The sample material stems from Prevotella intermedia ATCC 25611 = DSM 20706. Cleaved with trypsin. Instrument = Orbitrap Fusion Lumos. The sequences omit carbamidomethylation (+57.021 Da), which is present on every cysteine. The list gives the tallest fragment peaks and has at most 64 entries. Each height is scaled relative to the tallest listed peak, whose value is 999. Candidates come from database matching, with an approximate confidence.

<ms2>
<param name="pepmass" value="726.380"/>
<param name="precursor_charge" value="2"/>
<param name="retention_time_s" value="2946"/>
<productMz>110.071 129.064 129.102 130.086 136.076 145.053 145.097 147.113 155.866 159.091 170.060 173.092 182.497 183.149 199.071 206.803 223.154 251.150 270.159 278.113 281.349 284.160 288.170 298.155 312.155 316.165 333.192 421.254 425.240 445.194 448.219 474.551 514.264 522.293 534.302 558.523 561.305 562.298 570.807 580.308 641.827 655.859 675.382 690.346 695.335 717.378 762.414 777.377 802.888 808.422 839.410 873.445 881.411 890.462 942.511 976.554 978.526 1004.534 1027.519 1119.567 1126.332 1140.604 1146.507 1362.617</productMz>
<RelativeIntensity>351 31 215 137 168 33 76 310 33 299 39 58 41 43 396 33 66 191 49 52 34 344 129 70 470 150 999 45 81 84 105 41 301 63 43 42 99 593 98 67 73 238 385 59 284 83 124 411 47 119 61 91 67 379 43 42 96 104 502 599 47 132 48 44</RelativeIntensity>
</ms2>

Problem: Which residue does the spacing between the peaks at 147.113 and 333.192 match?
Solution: For a gap of 186.079, the match is tryptophan (W), with residue mass 186.079.

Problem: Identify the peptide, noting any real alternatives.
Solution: [+26.0157]-DGLLHISEIDWK
Probability: 90%

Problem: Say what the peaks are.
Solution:
  333.192 y2
  1119.567 b10
  562.298 b5
  1027.519 y8
  312.155 b3
  777.377 y6
  199.071 b2
  675.382 b6
  890.462 y7
  110.071 H immonium
  284.160 a3
  147.113 y1
  514.264 y8++
  159.091 W immonium
  655.859 y11++
  129.102 y1-H2O
  251.150 internal LH
  316.165 y2-NH3
  130.086 y1-NH3
  1140.604 y9
  762.414 b7
  448.219 y3
  1004.534 b9
  561.305 y4
  570.807 y9++
  873.445 b8-H2O
  445.194 internal SEID
  717.378 precursor-H2O++
  425.240 b4
  223.154 internal LH-CO
  690.346 y5
  421.254 internal GLLH
  534.302 a5

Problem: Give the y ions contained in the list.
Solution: y1, y2, y3, y4, y5, y6, y7, y8, y9 and y11.